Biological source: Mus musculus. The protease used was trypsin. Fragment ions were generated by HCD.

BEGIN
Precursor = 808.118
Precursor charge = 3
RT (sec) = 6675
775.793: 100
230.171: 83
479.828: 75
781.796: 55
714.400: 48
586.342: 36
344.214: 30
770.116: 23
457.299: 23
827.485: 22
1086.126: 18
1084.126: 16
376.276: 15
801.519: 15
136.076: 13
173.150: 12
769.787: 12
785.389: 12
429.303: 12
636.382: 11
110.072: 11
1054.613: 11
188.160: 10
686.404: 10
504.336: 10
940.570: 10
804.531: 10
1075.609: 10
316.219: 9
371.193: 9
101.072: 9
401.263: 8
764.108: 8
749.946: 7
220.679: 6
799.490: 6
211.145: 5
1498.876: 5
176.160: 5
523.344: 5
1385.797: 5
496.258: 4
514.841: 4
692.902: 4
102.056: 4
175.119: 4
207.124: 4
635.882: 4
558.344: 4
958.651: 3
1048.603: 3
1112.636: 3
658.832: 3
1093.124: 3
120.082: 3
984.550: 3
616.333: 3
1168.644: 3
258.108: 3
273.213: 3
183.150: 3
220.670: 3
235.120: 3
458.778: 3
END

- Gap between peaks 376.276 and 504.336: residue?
  The residue mass of glutamine (Q) is 128.059, which matches the gap of 128.060.

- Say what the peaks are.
  y(1) +K(+229.16) (376.276), y(2) +Q (504.336), y(4) +PK(+229.16) (958.651), y(4)^2 (479.828), b(1) +(+229.16)-N (344.214), b(2) +L (457.299), b(3) +E (586.342), b(4) +Q (714.400), b(5) +I (827.485), b(6) +L (940.570), b(7) +N (1054.613), y(8)-98^2 (635.882), y(9)-98^2 (692.902), a(1) (316.219), a(2) (429.303), a(3) (558.344), a(4) (686.404), a(5) (799.490), internal LEQ (371.193), immonium Q (101.072), immonium E (102.056), tag ion (230.171)

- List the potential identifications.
  (+229.16)-NLEQILNGGES(+79.97)PK(+229.16)QK(+229.16), 99%

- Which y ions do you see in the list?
  y1, y2 and y4.

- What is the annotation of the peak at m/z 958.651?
  Identity of m/z 958.651: y(4) - the last 4 residues (PKQK), charge 1+.

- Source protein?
  Striatin-3 (Strn3, Q9ERG2), residues 219 to 233.

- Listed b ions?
  b1, b2, b3, b4, b5, b6 and b7.